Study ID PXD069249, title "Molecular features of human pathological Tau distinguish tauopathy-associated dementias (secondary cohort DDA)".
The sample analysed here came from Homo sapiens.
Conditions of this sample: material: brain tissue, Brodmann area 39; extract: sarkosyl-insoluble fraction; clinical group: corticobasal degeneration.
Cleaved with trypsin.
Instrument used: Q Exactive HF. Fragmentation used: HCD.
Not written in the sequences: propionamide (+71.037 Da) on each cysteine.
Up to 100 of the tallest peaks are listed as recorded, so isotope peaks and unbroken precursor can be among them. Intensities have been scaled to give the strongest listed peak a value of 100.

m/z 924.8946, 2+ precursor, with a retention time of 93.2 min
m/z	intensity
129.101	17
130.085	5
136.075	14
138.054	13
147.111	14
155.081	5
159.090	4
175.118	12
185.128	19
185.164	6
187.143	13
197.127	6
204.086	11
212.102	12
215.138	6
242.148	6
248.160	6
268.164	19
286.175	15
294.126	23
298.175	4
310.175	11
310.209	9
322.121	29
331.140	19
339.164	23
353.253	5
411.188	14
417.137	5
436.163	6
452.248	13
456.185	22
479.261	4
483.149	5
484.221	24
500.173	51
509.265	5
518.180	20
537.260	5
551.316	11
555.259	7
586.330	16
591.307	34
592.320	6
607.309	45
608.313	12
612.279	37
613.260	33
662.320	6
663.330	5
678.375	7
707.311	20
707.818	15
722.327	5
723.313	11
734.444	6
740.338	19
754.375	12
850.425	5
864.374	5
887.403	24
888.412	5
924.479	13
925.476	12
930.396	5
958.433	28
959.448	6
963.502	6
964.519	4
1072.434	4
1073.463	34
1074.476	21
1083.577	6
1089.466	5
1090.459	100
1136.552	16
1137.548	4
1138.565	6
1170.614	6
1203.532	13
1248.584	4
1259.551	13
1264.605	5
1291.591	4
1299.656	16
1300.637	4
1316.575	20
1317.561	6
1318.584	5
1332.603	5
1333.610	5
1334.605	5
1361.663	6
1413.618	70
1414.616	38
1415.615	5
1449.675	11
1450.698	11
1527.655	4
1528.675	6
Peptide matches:
  FCNPGWDAFQGACYK, probability 99%
Monoisotopic mass: 1847.7760 Da | Share of listed intensity explained: 38% | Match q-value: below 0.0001 | From protein: Brevican core protein (BCAN, Q96GW7) | Organism: Homo sapiens | Residues the ladder does not order: F1-C2
Marked peaks:
mz,ion
1413.62,y12
1414.62,y12 isotope
612.28,y5
1073.46,y9
322.12,b2
958.43,y8
484.22,y3
887.40,y7
294.13,a2
456.19,internal PGWD
1316.58,y11
707.31,y12++
740.34,y6
129.10,y1-H2O
707.82,y12++ isotope
147.11,y1
136.08,imm(Y)
1259.55,y10
723.31,y6-NH3
310.18,y2
555.26,y4
436.16,b3
888.41,y7 isotope
1415.62,y12 2nd isotope
130.09,y1-NH3
159.09,imm(W)
1527.66,y13